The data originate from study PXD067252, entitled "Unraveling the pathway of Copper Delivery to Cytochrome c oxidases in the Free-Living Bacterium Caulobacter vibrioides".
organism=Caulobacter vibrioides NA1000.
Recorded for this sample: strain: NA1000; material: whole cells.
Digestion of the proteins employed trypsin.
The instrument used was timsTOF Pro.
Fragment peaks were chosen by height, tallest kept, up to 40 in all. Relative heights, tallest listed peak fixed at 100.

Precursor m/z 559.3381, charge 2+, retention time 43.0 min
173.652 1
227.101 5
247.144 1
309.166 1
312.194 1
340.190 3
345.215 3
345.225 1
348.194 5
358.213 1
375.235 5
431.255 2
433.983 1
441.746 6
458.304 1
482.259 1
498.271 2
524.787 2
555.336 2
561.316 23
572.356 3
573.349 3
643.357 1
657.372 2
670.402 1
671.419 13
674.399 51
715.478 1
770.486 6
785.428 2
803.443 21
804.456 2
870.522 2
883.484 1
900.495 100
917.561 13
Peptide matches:
* TVFVVNLLGR | 0.99
Mods: none
Calculated monoisotopic mass: 1116.6655 Da
Precursor error: -3.5 ppm
Intensity explained: 15%
Backbone bonds with an ion: 6 of 9
Taxon: Caulobacter vibrioides
Annotated peaks: 345.225 y3, 348.194 b3, 458.304 y4, 572.356 y5, 643.357 b6-17, 671.419 y6, 770.486 y7, 917.561 y8
Probably co-isolated: AFPELWSLR [z=2] - 375.235 y3, 561.316 y4, 674.399 y5, 803.443 y6, 900.495 y7